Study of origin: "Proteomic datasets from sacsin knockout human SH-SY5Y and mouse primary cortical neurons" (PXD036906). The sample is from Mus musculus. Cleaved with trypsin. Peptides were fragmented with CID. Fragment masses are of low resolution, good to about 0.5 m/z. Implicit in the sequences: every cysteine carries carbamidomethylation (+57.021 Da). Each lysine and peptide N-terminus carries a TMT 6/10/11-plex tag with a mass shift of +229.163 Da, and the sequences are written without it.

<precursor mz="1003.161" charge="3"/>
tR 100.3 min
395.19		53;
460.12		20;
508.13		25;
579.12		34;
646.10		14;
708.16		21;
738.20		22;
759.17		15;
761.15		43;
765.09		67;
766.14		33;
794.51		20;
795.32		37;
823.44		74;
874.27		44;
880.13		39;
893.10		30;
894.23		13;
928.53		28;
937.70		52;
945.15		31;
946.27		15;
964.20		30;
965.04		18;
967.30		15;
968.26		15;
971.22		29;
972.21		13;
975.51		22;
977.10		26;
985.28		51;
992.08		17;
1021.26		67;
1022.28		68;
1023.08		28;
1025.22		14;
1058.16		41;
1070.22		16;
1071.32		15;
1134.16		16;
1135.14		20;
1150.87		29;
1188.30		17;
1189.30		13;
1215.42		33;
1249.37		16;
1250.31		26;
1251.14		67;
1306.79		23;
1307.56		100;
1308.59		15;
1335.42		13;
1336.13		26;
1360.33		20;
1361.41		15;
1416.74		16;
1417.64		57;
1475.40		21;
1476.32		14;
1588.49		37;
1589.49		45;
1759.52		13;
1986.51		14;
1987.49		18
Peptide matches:
* TEPMAWNETADLGLDIGAQGEALGYR 99%
PTMs: only the fixed ones; Elemental formula: C128[13C]4H204N33[15N]O44S; Calculated mass: 3006.4596 Da; Share of listed intensity explained: 61%; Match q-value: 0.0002; Species: Mus musculus; Neutral mass: 3006.461 Da; Residues the ladder does not order: T1-E2, P3-A5, N7-E8, T9-A10
Peak identities: 508.13 = y4 | 579.12 = y5 | 708.16 = y6 | 765.09 = y7 | 893.10 = y8 | 964.20 = y9 | 1021.26 = y10 | 1249.37 = y12 | 460.12 = b2 | 759.17 = b5 | 945.15 = b6 | 1188.30 = b8 | 1360.33 = b10 | 1475.40 = b11 | 738.20 = b11 2+ | 1588.49 = b12 | 823.44 = b13 2+ | 880.13 = b14 2+ | 937.70 = b15 2+ | 1022.28 = b17 2+ | 1058.16 = b18 2+ | 1150.87 = b20 2+ | 1215.42 = b21 2+ | 1250.31 = b22 2+ | 1307.56 = b23 2+ | 1335.42 = b24 2+ | 1417.64 = b25 2+ | 766.14 = y7 isotope | 894.23 = y8 isotope | 965.04 = y9 isotope | 1189.30 = b8 isotope | 1361.41 = b10 isotope | 1476.32 = b11 isotope | 1589.49 = b12 isotope